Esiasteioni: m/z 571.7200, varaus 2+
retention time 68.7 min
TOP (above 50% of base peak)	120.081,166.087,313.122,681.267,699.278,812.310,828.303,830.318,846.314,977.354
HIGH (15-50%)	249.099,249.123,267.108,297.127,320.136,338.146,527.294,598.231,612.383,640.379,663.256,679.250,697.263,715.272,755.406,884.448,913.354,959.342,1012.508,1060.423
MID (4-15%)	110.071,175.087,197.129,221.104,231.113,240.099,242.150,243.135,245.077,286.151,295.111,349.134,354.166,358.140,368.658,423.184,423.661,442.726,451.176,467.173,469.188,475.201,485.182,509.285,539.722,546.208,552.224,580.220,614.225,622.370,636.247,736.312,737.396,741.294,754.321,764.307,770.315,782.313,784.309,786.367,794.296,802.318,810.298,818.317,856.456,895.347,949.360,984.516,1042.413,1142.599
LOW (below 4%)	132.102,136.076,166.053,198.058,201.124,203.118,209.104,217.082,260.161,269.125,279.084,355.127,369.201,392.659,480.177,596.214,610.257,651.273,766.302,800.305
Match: EHAMETMM(+15.99)F [45%] or EHAM(+15.99)ETMMF [30%] or EHAMETM(+15.99)MF [25%]
Same sequence; the site is what is uncertain.
Protein match: Protein S100-A10 (S100A10, P60903); Organism: Homo sapiens
Peak labels, assuming the first:
812.310 → b7-H2O
120.081 → imm F
830.318 → b7
681.267 → b6-H2O
166.087 → y1
699.278 → b6
977.354 → b8
313.122 → y2
249.123 → y2-CH4SO
338.146 → b3
267.108 → b2
249.099 → b2-H2O
913.354 → b8-CH4SO
320.136 → b3-H2O
598.231 → b5
959.342 → b8-H2O
469.188 → b4
580.220 → b5-H2O
802.318 → a7
539.722 → precursor-CH4SO++
741.294 → y6-CH4SO
295.111 → y2-H2O
451.176 → b4-H2O
949.360 → a8
110.071 → imm H
279.084 → internal-MM(+15.99)
209.104 → internal-HA
610.257 → y5-CH4SO
480.177 → b8-H2O++

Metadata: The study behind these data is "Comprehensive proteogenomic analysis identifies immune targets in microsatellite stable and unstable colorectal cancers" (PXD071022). Taxonomy: Homo sapiens. Sample details: material: primary tumor tissue (colon); clinical group: colorectal adenocarcinoma; extract: HLA class I peptides (W6/32 immunoprecipitation). A protease was not used on the sample before the peptides were measured. Note that the instrument was Orbitrap Ascend.